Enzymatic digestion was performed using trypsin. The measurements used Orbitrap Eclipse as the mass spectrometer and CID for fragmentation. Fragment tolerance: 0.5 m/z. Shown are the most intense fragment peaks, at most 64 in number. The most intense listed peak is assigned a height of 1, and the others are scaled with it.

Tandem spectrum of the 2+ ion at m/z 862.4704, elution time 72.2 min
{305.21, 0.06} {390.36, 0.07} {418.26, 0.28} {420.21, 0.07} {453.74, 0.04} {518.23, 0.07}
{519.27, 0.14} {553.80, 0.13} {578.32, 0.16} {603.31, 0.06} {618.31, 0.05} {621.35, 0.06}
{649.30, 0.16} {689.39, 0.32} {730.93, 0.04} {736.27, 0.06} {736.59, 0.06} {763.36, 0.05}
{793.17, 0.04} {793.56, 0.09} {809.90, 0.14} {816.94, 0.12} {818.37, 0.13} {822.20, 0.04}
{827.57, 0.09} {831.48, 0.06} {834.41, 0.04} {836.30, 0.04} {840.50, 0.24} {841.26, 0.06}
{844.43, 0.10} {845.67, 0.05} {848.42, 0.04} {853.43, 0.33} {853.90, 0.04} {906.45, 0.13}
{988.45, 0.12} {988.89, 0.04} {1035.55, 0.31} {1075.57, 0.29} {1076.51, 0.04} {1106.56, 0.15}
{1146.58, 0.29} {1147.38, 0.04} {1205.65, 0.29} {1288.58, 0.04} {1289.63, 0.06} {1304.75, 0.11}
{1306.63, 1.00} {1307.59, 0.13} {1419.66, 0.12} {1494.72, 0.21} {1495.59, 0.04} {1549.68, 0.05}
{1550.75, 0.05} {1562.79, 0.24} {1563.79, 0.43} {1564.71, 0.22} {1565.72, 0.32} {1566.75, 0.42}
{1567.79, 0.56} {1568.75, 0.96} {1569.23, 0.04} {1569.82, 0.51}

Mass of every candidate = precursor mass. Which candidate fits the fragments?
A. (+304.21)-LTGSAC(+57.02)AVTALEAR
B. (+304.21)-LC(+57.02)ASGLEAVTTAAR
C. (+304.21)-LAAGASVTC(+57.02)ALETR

Candidate B: (+304.21)-LC(+57.02)ASGLEAVTTAAR. The b and y ions that match come to 6 for A, 18 for B and 6 for C.

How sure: 0.99
Fragment annotation:
mz,ion
390.36,a_1
418.26,y_4 or b_1
519.27,y_5
578.32,b_2
618.31,y_6
621.35,a_3
649.30,b_3
689.39,y_7
736.27,b_4
793.56,b_5
818.37,y_8
853.43,precursor-18^2
906.45,b_6
988.45,y_10
1035.55,b_7
1075.57,y_11
1076.51,y_11 iso1
1106.56,b_8
1146.58,y_12
1205.65,b_9
1288.58,y_13-18
1306.63,y_13
1307.59,y_13 iso1
1549.68,b_13
1550.75,b_13 iso1